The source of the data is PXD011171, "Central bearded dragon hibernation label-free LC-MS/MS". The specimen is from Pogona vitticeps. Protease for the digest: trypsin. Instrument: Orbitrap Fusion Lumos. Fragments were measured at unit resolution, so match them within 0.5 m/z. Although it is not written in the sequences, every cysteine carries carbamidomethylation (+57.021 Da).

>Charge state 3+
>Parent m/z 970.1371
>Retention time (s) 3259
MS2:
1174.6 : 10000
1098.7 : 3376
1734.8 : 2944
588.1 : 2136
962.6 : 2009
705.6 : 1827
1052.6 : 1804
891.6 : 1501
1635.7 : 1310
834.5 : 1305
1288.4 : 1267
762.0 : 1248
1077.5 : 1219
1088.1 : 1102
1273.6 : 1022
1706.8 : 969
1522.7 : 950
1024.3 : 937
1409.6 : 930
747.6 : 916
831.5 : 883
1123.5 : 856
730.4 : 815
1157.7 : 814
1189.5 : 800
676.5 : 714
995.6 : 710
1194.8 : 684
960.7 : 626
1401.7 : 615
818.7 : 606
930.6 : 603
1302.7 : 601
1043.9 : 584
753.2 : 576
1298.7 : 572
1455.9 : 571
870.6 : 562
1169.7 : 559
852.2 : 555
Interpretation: YAVSDSEQERDELLVPDAGPYATVQR (0.90)
Modifications: none; Chemical formula: C125H194N34O46; Backbone bonds with an ion: 9 of 25; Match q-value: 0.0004
Ions assigned:
1174.6 → y11
1734.8 → b15
588.1 → y11++
962.6 → y9
705.6 → b12++
891.6 → y8
1635.7 → b14
834.5 → y7
1288.4 → y23++
762.0 → b13++
1077.5 → y10
1273.6 → y12
1706.8 → a15
1522.7 → b13
1409.6 → b12
818.7 → b14++